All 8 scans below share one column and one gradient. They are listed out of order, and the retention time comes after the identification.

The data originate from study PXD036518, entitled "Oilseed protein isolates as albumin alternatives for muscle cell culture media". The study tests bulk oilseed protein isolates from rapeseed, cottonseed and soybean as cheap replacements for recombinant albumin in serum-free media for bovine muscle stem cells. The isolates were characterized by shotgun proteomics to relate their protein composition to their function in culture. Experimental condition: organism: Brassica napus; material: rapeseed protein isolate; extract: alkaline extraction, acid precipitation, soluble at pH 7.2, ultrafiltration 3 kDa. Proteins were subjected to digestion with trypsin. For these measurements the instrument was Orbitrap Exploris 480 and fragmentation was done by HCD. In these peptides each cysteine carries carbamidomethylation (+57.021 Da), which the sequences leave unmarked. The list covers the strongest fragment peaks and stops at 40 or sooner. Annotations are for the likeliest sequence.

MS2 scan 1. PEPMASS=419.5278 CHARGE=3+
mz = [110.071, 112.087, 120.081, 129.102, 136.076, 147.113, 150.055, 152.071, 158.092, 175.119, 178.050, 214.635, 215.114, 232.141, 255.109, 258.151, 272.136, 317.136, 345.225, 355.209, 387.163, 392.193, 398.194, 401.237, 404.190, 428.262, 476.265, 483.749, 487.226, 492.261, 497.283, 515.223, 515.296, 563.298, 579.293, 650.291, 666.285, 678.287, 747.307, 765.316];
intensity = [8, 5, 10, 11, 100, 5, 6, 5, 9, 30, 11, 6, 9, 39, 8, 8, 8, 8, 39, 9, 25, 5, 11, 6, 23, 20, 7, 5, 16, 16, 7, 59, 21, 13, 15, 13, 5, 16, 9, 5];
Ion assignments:
175.12	y1
232.14	y2
345.23	y3
492.26	y4
579.29	y5
272.14	b2
387.16	b3
515.22	b4
678.29	b5
765.32	b6
158.09	y1-NH3
215.11	y2-NH3
428.26	y4-CH4SO
515.30	y5-CH4SO
255.11	b2-NH3
747.31	b6-H2O
487.23	a4
650.29	a5
398.19	precursor-CH4SO³⁺
112.09	R-NH3 immonium
136.08	Y immonium
Match: DRDQYSM[Oxidation]IGR
Reliability: 99%
Eluted at 35.9 min

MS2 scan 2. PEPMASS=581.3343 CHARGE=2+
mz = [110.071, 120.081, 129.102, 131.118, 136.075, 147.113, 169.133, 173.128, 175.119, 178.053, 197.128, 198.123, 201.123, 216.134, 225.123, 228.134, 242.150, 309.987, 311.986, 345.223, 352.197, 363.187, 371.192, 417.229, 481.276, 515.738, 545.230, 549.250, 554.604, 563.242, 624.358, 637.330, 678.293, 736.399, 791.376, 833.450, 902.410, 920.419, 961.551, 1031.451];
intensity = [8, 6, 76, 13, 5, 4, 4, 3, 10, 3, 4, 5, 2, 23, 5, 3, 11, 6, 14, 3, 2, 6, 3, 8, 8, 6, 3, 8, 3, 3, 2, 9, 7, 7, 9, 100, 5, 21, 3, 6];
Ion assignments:
175.12	y1
345.22	y3
637.33	y5
736.40	y6
833.45	y7
417.23	y7²⁺
961.55	y8
481.28	y8²⁺
201.12	b2
173.13	a2
136.08	Y immonium
Match: LSKPVYEAVR
Reliability: 99%
Eluted at 32.6 min

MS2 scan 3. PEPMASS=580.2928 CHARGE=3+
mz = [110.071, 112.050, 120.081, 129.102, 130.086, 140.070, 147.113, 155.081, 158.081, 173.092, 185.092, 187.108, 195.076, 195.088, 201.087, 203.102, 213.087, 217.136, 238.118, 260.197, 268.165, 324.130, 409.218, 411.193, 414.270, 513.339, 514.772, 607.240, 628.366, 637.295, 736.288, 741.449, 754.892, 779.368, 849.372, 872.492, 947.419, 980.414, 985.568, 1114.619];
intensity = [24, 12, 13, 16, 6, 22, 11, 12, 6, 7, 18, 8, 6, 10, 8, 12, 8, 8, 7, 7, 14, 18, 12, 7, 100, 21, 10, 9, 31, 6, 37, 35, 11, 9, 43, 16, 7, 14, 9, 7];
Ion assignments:
147.11	y1
260.20	y2
414.27	y4
513.34	y5
628.37	y6
741.45	y7
872.49	y8
985.57	y9
1114.62	y10
754.89	y14²⁺
129.10	y1-H2O
130.09	y1-NH3
213.09	b2-H2O
736.29	b7-H2O
849.37	b8-H2O
980.41	b9-H2O
203.10	a2
155.08	int. PG
173.09	int. TA
195.09	int. GH
201.09	int. AE
268.17	int. PGL
324.13	int. EGH
110.07	H immonium
Match: ETAEGHEIMLDVPGLK
Reliability: 99%
Eluted at 49.8 min

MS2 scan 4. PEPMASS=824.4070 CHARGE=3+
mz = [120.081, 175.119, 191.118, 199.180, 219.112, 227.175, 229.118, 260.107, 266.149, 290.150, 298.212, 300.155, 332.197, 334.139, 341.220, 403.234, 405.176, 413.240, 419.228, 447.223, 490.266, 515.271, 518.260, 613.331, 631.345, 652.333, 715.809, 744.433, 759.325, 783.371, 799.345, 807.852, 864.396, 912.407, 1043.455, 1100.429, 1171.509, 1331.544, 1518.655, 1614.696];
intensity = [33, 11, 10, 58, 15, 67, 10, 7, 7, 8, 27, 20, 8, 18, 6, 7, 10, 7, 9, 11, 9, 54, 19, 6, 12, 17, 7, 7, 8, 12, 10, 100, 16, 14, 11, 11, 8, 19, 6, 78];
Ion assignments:
175.12	y1
515.27	y4
652.33	y5
783.37	y6
912.41	y7
1043.46	y8
1171.51	y9
1331.54	y10
715.81	y11²⁺
759.33	y12²⁺
1614.70	y13
807.85	y13²⁺
864.40	y14²⁺
227.18	b2
298.21	b3
631.35	b6
744.43	b7
799.35	y13-NH3²⁺
613.33	b6-H2O
199.18	a2
191.12	int. AF-CO
219.11	int. AF
229.12	int. DL
260.11	int. VC
290.15	int. AFA
300.16	int. ADL
332.20	int. LAF
334.14	int. FAD
403.23	int. LAFA
405.18	int. AFAD
413.24	int. ADLI
447.22	int. FADL
120.08	F immonium
Match: LLAFADLIPSVCQMEMHPGWR
Reliability: 99%
Eluted at 65.6 min

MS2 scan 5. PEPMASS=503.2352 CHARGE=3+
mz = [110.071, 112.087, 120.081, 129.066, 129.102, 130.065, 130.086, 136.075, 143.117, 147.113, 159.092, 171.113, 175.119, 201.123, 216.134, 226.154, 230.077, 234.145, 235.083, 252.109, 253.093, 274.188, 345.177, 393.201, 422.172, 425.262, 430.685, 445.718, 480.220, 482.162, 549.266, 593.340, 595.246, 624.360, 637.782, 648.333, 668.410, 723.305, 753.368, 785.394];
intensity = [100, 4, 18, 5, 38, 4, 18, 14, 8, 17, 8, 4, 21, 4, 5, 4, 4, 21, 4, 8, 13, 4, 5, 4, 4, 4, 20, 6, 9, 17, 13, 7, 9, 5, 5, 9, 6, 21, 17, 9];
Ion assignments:
147.11	y1
234.15	y2
549.27	y4
648.33	y5
785.39	y6
393.20	y6²⁺
252.11	b2
482.16	b4
595.25	b5
723.31	b6
430.69	b7²⁺
480.22	b8²⁺
637.78	b10²⁺
129.10	y1-H2O
130.09	y1-NH3
216.13	y2-H2O
345.18	y3-H2O
235.08	b2-NH3
422.17	b7-NH3²⁺
230.08	int. ND
110.07	H immonium
159.09	W immonium
Match: HNDDIQHVWESK
Reliability: 99%
Eluted at 34.5 min

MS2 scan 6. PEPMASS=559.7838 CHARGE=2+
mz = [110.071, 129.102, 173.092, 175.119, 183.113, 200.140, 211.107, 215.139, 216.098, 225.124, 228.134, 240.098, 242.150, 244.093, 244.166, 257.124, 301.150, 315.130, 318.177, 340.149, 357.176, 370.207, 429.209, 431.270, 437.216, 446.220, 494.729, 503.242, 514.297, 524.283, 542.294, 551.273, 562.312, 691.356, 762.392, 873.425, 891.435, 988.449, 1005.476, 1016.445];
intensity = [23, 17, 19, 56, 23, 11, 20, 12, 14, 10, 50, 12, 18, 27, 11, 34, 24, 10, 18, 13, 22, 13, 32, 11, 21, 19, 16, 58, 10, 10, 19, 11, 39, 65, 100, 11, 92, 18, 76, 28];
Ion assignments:
175.12	y1
431.27	y3
562.31	y4
691.36	y5
762.39	y6
891.44	y7
446.22	y7²⁺
1005.48	y8
503.24	y8²⁺
228.13	b2
357.18	b3
873.43	y7-H2O
437.22	y7-H2O²⁺
988.45	y8-NH3
494.73	y8-NH3²⁺
211.11	b2-NH3
340.15	b3-NH3
200.14	a2
551.27	precursor-NH3²⁺
216.10	int. NE-CO
244.09	int. NE
315.13	int. NEA
Match: INEAEMQKR
Reliability: 99%
Eluted at 30.1 min

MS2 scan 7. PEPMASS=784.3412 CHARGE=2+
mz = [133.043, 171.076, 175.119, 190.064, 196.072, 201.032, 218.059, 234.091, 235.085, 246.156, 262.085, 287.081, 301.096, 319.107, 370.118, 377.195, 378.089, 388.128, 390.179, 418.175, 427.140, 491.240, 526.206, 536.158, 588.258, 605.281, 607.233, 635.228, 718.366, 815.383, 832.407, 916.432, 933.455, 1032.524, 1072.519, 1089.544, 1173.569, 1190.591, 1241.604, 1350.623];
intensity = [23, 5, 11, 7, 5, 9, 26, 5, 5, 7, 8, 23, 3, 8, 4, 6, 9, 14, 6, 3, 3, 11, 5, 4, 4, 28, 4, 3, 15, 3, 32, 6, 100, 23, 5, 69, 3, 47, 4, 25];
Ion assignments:
175.12	y1
246.16	y2
377.20	y3
491.24	y4
605.28	y5
718.37	y6
832.41	y7
933.46	y8
1032.52	y9
1089.54	y10
1190.59	y11
1350.62	y12
218.06	b2
378.09	b3
536.16	b5
635.23	b6
588.26	y5-NH3
815.38	y7-NH3
916.43	y8-NH3
1072.52	y10-NH3
1173.57	y11-NH3
190.06	a2
607.23	a6
234.09	int. CT-CO
262.09	int. CT
301.10	int. CTG-H2O
319.11	int. CTG
418.18	int. CTGV
133.04	C(cam) immonium
Match: GCCTGVTNLNNMAR
Reliability: 99%
Eluted at 38.6 min

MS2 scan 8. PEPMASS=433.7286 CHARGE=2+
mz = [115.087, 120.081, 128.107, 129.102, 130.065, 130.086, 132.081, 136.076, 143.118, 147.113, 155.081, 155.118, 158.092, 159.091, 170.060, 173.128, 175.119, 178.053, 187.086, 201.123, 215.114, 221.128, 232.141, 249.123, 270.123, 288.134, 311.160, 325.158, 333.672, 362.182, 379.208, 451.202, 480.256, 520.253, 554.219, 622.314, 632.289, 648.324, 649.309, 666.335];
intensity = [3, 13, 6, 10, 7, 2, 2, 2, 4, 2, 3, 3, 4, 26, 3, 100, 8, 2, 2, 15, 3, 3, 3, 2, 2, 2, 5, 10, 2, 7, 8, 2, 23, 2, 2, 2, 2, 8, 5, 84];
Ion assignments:
175.12	y1
232.14	y2
379.21	y3
480.26	y4
666.34	y5
333.67	y5²⁺
201.12	b2
158.09	y1-NH3
215.11	y2-NH3
362.18	y3-NH3
648.32	y5-H2O
649.31	y5-NH3
325.16	y5-NH3²⁺
173.13	a2
221.13	int. TF-CO
249.12	int. TF
270.12	int. WT-H2O
288.13	int. WT
120.08	F immonium
159.09	W immonium
Match: TVWTFGR
Reliability: 95%
Eluted at 45.8 min